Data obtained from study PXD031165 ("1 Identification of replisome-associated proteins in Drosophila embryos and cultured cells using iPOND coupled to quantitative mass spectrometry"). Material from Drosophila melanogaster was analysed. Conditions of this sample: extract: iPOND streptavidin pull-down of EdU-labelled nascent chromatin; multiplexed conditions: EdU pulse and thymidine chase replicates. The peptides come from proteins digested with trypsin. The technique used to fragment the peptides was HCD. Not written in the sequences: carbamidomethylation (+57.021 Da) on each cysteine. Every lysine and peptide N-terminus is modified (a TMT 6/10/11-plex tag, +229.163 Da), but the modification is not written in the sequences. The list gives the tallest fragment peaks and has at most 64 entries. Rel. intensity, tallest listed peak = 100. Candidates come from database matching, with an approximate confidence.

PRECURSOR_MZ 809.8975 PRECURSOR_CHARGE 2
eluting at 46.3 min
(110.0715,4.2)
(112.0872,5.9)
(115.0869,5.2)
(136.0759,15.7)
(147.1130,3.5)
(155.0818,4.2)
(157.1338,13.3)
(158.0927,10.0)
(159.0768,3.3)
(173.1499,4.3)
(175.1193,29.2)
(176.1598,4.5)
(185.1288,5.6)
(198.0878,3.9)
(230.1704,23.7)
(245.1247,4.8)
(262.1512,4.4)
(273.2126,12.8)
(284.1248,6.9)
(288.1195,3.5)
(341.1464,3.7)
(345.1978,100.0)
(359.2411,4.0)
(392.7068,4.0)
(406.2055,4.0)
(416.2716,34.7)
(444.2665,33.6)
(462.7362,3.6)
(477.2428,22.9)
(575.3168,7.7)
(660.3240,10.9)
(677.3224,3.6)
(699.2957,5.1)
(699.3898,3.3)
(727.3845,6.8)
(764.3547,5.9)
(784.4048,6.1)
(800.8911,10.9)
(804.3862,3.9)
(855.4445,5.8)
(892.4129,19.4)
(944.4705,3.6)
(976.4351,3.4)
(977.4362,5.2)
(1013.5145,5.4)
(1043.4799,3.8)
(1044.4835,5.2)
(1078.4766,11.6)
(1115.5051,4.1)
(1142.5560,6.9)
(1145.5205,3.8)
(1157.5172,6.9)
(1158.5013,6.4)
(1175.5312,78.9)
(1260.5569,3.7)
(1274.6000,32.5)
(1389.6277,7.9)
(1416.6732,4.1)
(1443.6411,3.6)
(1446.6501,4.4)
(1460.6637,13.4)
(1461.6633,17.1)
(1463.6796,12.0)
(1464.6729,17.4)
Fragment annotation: 175.12 is y1 | 262.15 is y2 | 406.21 is y4 | 477.24 is y5 | 677.32 is y7 | 764.35 is y8 | 892.41 is y10 | 1078.48 is y12 | 1175.53 is y13 | 1274.60 is y14 | 345.20 is b1 | 444.27 is b2 | 727.38 is b5 | 784.40 is b6 | 855.44 is b7 | 1013.51 is b9 | 1142.56 is b10 | 158.09 is y1-NH3 | 245.12 is y2-NH3 | 1157.52 is y13-H2O | 1158.50 is y13-NH3 | 416.27 is a2 | 699.39 is a5 | 800.89 is p-H2O^2 | 155.08 is PG internal | 159.08 is AS internal | 284.12 is PGE internal | 288.12 is SAE internal | 341.15 is PGEG internal | 112.09 is imm(R-NH3) | 230.17 is intact tag
Shortlist:
1. DVPGEGASAEAGSSR (0.99)
Formula: C62[13C]4H108N19[15N]O27
Mass error: +0.4 ppm
Intensity explained: 69%
Backbone bonds with an ion: 12 of 14
From protein: Poly(ADP-ribose) glycohydrolase (Parg, O46043)
Location: 553-567